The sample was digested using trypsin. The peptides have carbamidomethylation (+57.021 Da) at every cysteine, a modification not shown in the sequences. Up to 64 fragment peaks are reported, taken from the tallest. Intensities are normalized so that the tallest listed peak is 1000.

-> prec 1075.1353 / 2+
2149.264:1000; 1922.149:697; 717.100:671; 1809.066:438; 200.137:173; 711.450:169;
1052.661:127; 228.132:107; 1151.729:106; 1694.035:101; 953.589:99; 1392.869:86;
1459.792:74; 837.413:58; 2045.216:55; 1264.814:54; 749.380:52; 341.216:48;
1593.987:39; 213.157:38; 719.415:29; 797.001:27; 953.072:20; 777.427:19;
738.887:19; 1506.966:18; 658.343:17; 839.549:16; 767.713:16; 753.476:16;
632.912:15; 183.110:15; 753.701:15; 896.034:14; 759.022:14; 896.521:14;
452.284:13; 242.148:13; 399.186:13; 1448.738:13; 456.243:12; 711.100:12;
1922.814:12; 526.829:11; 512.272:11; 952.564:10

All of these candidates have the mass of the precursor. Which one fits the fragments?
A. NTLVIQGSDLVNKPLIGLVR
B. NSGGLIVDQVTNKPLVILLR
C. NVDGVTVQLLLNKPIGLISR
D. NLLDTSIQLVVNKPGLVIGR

D, i.e. NLLDTSIQLVVNKPGLVIGR. Matched ions (b and y): 0 for A, 0 for B, 0 for C and 17 for D.

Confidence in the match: almost certain, 99%
Peak labels:
* 200.137 = a2
* 228.132 = b2
* 242.148 = int IQ
* 341.216 = b3
* 456.243 = b4
* 526.829 = y10++
* 632.912 = y12++
* 711.450 = y7
* 753.476 = y14++
* 797.001 = y15++
* 839.549 = y8
* 896.034 = y17-H2O++
* 896.521 = y17-NH3++
* 952.564 = y18-H2O++
* 953.072 = y18-NH3++
* 953.589 = y9
* 1052.661 = y10
* 1151.729 = y11
* 1264.814 = y12
* 1392.869 = y13
* 1694.035 = y16
* 1809.066 = y17
* 1922.149 = y18
* 2149.264 = parent